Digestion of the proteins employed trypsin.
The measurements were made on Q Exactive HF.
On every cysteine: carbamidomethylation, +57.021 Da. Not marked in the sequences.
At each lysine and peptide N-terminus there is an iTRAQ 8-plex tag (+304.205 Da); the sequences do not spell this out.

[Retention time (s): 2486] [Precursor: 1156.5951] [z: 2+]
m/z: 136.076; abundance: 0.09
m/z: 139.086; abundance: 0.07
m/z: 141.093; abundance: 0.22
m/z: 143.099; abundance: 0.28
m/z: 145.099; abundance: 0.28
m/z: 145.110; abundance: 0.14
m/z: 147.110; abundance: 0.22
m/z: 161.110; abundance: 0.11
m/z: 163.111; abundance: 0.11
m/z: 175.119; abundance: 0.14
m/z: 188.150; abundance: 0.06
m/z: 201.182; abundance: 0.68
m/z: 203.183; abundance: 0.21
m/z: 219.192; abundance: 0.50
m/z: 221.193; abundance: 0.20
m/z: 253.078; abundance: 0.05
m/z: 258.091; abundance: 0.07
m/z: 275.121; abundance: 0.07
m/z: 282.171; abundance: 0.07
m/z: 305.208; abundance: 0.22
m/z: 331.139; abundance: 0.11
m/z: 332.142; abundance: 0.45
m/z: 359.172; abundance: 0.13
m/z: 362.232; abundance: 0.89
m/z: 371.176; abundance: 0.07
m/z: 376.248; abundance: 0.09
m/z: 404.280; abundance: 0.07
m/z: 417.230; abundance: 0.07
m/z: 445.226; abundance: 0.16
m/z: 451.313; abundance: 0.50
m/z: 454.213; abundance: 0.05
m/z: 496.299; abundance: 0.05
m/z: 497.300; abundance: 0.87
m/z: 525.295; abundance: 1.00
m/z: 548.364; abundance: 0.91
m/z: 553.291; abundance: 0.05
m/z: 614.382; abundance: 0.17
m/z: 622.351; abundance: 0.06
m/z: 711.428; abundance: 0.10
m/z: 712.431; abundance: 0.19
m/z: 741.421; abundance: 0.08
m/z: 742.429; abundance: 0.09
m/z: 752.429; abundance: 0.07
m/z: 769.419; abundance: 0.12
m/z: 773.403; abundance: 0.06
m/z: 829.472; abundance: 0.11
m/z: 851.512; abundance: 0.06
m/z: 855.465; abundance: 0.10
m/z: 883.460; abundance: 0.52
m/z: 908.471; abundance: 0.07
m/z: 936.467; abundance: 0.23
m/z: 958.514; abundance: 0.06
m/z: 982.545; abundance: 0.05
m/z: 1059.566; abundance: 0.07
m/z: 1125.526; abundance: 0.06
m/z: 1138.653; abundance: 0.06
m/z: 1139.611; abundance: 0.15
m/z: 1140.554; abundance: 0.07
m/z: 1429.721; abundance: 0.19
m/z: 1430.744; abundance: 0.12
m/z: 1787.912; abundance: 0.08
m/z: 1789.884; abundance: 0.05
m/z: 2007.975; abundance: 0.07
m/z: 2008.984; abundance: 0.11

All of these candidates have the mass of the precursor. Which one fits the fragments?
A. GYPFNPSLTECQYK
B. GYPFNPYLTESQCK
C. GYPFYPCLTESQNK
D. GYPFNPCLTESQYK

Result: D, GYPFNPCLTESQYK. Ion types: b and y; matched: 10 for A, 8 for B, 6 for C and 14 for D.

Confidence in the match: 99%
Fragment assignments: Y immonium at 136.076 | internal PFN at 359.172 | b1 at 362.232 | internal PCL at 371.176 | y1 at 451.313 | a2 at 497.300 | b2 at 525.295 | y2 at 614.382 | b3 at 622.351 | a4 at 741.421 | y3 at 742.429 | b4 at 769.419 | y4 at 829.472 | a5 at 855.465 | b5 at 883.460 | y5 at 958.514 | y6 at 1059.566 | b7 at 1140.554 | y9 at 1429.721 | y12 at 1787.912